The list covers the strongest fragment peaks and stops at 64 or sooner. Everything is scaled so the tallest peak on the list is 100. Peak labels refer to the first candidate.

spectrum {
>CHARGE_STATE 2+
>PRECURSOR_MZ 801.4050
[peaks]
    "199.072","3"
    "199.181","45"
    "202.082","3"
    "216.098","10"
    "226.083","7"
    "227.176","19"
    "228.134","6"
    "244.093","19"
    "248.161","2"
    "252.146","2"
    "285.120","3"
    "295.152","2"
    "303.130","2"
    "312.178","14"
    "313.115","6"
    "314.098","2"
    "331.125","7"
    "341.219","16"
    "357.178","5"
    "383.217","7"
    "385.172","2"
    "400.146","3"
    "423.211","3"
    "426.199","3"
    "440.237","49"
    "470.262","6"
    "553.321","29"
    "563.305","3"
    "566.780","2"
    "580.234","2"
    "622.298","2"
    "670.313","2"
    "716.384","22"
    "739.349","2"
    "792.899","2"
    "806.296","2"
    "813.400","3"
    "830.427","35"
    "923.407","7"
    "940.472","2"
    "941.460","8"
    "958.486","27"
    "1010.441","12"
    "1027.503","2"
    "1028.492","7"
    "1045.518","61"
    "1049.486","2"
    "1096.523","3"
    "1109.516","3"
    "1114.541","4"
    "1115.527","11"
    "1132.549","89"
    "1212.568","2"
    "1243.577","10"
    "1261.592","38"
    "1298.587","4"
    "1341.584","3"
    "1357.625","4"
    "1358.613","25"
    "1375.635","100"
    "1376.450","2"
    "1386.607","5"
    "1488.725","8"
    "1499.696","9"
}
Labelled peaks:
m/z 199.18: a2
m/z 216.10: int. SQ
m/z 226.08: int. NE-H2O
m/z 227.18: b2
m/z 228.13: int. IN
m/z 244.09: int. NE
m/z 285.12: int. SSQ-H2O
m/z 295.15: y2-NH3
m/z 303.13: int. SSQ
m/z 312.18: y2
m/z 313.12: int. NES-H2O
m/z 331.13: int. NES
m/z 341.22: b3
m/z 357.18: int. INE
m/z 383.22: y3
m/z 423.21: y4-NH3
m/z 440.24: y4
m/z 470.26: b4
m/z 553.32: y5
m/z 566.78: y10 2+
m/z 622.30: y11-H2O 2+
m/z 716.38: y6
m/z 792.90: precursor-NH3 2+
m/z 813.40: y7-NH3
m/z 830.43: y7
m/z 941.46: y8-NH3
m/z 958.49: y8
m/z 1027.50: y9-H2O
m/z 1028.49: y9-NH3
m/z 1045.52: y9
m/z 1049.49: b9
m/z 1114.54: y10-H2O
m/z 1115.53: y10-NH3
m/z 1132.55: y10
m/z 1243.58: y11-H2O
m/z 1261.59: y11
m/z 1357.63: y12-H2O
m/z 1358.61: y12-NH3
m/z 1375.64: y12
m/z 1488.73: y13
Shortlist:
- IINESSQNYIGAHR | very high, 99%
PTMs: none
Chemical formula: C68H108N22O23
Calculated mass: 1600.7958 Da
Precursor mass error: -0.2 ppm
Share of listed intensity explained: 89%
Cleavages seen: 12 of 13
Termini: one end was not made by the enzyme
Stretches of unproven order: H13-R14

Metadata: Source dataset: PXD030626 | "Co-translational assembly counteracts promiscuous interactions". The biological source of the sample is Saccharomyces cerevisiae. The study asks whether structural motifs in yeast nucleoporins drive co-translational assembly of nuclear pore subcomplexes. Quantitative mass spectrometry of StrepII-tagged Nsp1 pull-downs compared complex composition between Nup57 wild-type and Nup57 mutant strains (alpha-beta domain deletion and CCS1 chimeras with Nup82). Digest: trypsin. The instrument was Orbitrap Fusion Lumos. Peaks come from MaxQuant's processed lists, in which most multiply charged fragments are given as 1+.